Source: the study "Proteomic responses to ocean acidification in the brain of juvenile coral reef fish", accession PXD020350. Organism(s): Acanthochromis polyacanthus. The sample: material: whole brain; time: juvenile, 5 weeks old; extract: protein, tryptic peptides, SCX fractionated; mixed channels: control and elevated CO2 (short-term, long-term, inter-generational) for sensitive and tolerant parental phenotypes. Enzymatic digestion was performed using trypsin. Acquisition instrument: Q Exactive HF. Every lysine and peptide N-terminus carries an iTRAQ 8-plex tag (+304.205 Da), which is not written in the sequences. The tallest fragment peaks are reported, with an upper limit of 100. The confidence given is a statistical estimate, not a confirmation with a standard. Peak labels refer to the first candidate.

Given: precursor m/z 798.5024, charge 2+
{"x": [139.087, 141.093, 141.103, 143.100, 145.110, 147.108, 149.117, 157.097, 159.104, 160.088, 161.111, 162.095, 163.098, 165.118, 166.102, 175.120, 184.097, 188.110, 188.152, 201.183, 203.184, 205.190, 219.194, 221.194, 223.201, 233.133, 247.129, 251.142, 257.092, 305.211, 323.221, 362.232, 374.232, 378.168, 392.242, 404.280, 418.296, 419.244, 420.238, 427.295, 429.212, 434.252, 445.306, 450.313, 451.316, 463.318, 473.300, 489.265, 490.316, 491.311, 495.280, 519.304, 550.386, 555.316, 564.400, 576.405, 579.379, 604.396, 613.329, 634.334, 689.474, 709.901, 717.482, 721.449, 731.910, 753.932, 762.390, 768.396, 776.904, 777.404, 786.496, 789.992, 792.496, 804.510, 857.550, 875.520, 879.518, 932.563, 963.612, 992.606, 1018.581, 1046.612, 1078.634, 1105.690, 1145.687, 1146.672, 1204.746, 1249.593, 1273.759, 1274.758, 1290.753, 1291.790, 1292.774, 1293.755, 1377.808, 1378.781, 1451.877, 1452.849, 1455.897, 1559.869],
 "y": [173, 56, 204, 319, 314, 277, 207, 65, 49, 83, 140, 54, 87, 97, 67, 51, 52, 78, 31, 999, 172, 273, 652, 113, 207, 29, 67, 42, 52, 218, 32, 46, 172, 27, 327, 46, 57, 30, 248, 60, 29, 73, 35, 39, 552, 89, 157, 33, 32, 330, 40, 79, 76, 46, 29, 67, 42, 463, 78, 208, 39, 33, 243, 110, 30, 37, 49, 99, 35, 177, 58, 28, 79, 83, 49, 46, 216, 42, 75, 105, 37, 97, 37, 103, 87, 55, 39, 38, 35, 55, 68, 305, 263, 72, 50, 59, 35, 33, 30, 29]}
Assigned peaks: 305.211 whole tag | 392.242 b1 | 451.316 y1 | 463.318 a2 | 473.300 b2-H2O | 491.311 b2 | 550.386 y2 | 576.405 a3 | 604.396 b3 | 717.482 b4 | 721.449 y4 | 786.496 b5-H2O | 789.992 p-NH3++ | 792.496 y5 | 804.510 b5 | 879.518 y6 | 932.563 b7 | 992.606 y7 | 1046.612 b8 | 1105.690 y8 | 1145.687 b9 | 1204.746 y9
First choice: SVLISAGNVK (confidence 0.99)
PTMs: only the fixed ones; Chemical formula: C57[13C]14H126N18[15N]2O20; Theoretical neutral mass: 1594.9868 Da; Precursor mass error: +2.2 ppm; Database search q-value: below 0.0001; Protein match: Cytoplasmic dynein 1 heavy chain 1 (A0A3Q1GM75); Measured neutral mass: 1594.990 Da